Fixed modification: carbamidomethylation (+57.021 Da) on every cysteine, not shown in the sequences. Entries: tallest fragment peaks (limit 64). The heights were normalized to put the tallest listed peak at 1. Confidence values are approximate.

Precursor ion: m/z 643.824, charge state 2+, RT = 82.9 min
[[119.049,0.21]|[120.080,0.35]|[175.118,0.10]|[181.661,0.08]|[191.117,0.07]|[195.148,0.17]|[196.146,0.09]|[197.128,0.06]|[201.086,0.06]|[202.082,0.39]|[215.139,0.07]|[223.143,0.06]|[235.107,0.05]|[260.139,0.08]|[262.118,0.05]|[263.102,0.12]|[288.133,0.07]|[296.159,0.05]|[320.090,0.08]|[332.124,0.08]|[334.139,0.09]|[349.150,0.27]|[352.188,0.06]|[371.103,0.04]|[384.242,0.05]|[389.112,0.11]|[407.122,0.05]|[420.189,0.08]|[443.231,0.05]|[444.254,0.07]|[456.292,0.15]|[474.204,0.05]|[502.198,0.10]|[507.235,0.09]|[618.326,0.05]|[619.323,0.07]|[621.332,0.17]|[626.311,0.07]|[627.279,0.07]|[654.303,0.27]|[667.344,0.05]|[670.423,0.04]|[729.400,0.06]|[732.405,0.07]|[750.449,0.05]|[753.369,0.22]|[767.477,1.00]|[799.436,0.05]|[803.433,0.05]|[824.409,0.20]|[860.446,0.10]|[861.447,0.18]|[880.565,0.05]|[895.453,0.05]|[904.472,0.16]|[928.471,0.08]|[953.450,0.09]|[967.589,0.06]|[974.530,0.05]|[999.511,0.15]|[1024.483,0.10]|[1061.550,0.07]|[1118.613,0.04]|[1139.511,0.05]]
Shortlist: {"TWAELDDPALR": "90%"}
Modified residues: none | Molecular formula: C57H87N15O19 | Matched intensity: 9% | Backbone bonds with an ion: 5 of 10 | From protein: Multifunctional non-homologous end joining DNA repair protein LigD (ligD, P9WNV3) | Residues: 256-266 | Measured neutral mass: 1285.633 Da
Fragment matches: y1+ (175.118), a2+ (260.139), b2+ (288.133), y4+ (456.292), y7+ (799.436), y8+ (928.471), y9+ (999.511)
Likely co-fragmented peptide: FDAEAVFTACR/2 at m/z 643.80, with b2+ (263.102), b3+ (334.139), y4+ (507.235), y5+ (654.303), y6+ (753.369), y7+ (824.409), y8+ (953.450), y9+ (1024.483), y10+ (1139.511)

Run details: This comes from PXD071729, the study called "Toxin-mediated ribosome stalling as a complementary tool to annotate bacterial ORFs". Sample origin: Mycobacterium tuberculosis H37Rv. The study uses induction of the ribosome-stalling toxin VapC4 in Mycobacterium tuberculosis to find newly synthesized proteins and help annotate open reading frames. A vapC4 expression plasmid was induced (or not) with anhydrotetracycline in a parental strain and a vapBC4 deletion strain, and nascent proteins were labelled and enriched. Protease used: trypsin. The instrument in this experiment was Orbitrap Eclipse.